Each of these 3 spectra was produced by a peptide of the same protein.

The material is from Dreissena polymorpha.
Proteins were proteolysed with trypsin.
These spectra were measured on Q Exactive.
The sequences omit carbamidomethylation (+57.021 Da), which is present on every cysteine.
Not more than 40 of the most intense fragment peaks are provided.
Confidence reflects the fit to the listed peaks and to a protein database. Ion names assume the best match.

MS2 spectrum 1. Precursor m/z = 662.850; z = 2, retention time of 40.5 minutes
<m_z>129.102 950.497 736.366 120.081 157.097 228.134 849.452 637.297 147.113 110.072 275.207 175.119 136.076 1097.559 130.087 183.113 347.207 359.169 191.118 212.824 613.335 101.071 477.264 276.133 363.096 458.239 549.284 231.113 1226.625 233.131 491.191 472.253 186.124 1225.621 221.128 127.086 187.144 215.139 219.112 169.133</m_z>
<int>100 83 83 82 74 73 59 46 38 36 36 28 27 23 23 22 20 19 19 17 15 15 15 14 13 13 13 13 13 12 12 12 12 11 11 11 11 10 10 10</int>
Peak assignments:
* 129.102 = a_2
* 950.497 = y_8
* 736.366 = y_6
* 120.081 = Imm-F
* 157.097 = b_2
* 228.134 = b_3
* 849.452 = y_7
* 637.297 = y_5
* 147.113 = y_1
* 275.207 = y_2
* 1097.559 = y_9
* 130.087 = y_1-17
* 191.118 = int. AF-28
* 477.264 = y_4
* 276.133 = int. GAF
* 363.096 = int. CSD
* 458.239 = b_5-18
* 549.284 = y_9^2+
* 1226.625 = y_11 13C
* 491.191 = int. CSDK
* 1225.621 = y_11
* 187.144 = int. TI-28
* 215.139 = int. TI
* 219.112 = int. AF
Hits:
  VGAFTIVCSDKK (0.99)

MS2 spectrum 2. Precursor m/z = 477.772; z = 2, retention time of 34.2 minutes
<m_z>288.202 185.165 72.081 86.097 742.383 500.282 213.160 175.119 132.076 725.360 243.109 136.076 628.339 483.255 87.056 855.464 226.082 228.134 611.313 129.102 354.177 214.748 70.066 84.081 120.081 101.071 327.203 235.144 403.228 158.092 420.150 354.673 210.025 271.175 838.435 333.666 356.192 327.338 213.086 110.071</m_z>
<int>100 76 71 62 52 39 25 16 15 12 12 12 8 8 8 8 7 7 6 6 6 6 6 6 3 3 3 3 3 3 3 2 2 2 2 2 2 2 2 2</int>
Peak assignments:
* 288.202 = y_2
* 185.165 = a_2
* 72.081 = Imm-V
* 86.097 = Imm-L/I
* 742.383 = y_6
* 500.282 = y_4
* 213.160 = b_2
* 175.119 = y_1
* 725.360 = y_6-17
* 243.109 = int. NQ
* 628.339 = y_5
* 483.255 = y_4-17
* 87.056 = Imm-N
* 855.464 = y_7
* 228.134 = int. LN
* 611.313 = y_5-17
* 70.066 = Imm-P
* 101.071 = Imm-Q
* 327.203 = b_3
* 403.228 = y_3
* 158.092 = y_1-17
* 271.175 = y_2-17
* 838.435 = y_7-17
* 356.192 = int. LNQ
* 213.086 = int. PD
Hits:
  VLNQPDLR (0.99)

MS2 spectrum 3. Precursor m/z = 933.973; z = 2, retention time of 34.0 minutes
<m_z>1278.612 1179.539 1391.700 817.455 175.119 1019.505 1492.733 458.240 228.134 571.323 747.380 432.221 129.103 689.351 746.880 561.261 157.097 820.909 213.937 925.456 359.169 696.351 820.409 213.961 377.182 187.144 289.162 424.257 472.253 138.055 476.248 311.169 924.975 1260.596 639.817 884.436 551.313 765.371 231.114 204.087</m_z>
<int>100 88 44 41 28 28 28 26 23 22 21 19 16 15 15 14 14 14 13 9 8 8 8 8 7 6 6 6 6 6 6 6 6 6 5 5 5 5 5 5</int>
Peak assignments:
* 1278.612 = y_10
* 1179.539 = y_9
* 1391.700 = y_11
* 817.455 = y_6
* 175.119 = y_1
* 1019.505 = y_8
* 1492.733 = y_12
* 458.240 = b_5-18
* 228.134 = b_3
* 571.323 = b_6-18
* 747.380 = y_12^2+ 13C
* 432.221 = y_3
* 129.103 = a_2
* 689.351 = y_5
* 746.880 = y_12^2+
* 561.261 = y_4
* 157.097 = b_2
* 820.909 = y_13^2+ 13C
* 925.456 = prec-17^2+
* 696.351 = y_11^2+
* 820.409 = y_13^2+
* 377.182 = int. GAFT
* 476.248 = b_5
* 924.975 = prec-18^2+
* 1260.596 = y_10-18
* 639.817 = y_10^2+
* 884.436 = y_15^2+
Hits:
  VGAFTIVCSDKKEQER (0.99)

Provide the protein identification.
Aspartate aminotransferase (DPMN_173417, A0A9D4E5F0).

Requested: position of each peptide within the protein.
VGAFTIVCSDKK (288-299), VGAFTIVCSDKKEQER (288-303), VLNQPDLR (330-337).

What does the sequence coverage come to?
Covered residues: 24/437 (5%).